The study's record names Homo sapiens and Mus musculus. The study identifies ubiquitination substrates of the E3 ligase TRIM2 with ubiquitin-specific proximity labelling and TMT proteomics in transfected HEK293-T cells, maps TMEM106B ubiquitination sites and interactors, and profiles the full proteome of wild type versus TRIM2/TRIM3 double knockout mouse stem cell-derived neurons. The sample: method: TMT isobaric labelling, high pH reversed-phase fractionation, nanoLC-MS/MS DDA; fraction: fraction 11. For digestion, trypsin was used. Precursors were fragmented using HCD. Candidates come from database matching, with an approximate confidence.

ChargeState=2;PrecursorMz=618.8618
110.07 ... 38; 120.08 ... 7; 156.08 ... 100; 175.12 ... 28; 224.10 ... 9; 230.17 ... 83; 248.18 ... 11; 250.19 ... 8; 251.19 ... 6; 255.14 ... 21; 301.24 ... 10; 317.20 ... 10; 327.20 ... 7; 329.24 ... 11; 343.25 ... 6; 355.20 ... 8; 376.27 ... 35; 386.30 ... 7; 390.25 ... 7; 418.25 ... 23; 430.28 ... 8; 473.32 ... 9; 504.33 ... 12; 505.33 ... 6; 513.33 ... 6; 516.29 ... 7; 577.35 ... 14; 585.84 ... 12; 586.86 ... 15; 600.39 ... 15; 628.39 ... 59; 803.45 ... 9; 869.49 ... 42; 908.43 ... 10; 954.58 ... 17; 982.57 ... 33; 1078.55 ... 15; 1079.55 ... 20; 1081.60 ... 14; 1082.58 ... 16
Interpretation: [TMT6plex]-STPLPSGLVH
Chance of being right: 99%
Modifications: a TMT 6/10/11-plex tag on the N-terminus; Formula: C53[13C]4H94N13[15N]O16; Precursor mass error: +1.1 ppm; Explained intensity: 59%; Backbone bonds with an ion: 6 of 9; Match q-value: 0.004; Neutral mass: 1235.709 Da; Cleavage: one end was not made by the enzyme; Order not shown by the fragments: P3-L4, P5-G7
What each peak is: 110.07 -> H immonium, 156.08 -> y_1, 230.17 -> whole tag, 255.14 -> y_2, 317.20 -> b_1, 355.20 -> internal-LPSG, 390.25 -> a_2, 418.25 -> b_2, 600.39 -> a_4, 628.39 -> b_4, 869.49 -> b_7, 954.58 -> a_8, 982.57 -> b_8